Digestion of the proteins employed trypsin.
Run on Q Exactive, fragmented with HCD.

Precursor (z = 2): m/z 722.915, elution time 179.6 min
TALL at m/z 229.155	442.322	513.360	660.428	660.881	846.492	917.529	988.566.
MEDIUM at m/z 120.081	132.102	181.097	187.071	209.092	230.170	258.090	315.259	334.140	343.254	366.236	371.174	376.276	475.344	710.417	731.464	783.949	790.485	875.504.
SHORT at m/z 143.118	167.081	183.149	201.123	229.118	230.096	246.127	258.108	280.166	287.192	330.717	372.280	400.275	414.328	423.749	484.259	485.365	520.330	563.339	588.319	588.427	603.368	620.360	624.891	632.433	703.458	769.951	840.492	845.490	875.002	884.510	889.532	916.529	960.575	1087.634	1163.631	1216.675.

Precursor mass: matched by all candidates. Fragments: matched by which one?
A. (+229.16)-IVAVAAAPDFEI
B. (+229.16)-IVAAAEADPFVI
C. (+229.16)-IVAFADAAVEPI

Option C: (+229.16)-IVAFADAAVEPI. The matched b and y ions number 4 for A, 4 for B and 12 for C.

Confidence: almost certain
Labelled peaks:
229.155 y2
846.492 b6
513.360 b3
660.428 b4
917.529 b7
988.566 b8
442.322 b2
230.170 whole tag
343.254 b1
731.464 b5
120.081 imm F
334.140 internal-FAD
315.259 a1
132.102 y1
187.071 internal-AD
1087.634 b9
632.433 a4
960.575 a8
414.328 a2
229.118 internal-VE
889.532 a7
1216.675 b10
258.108 internal-ADA
201.123 internal-VE-CO
485.365 a3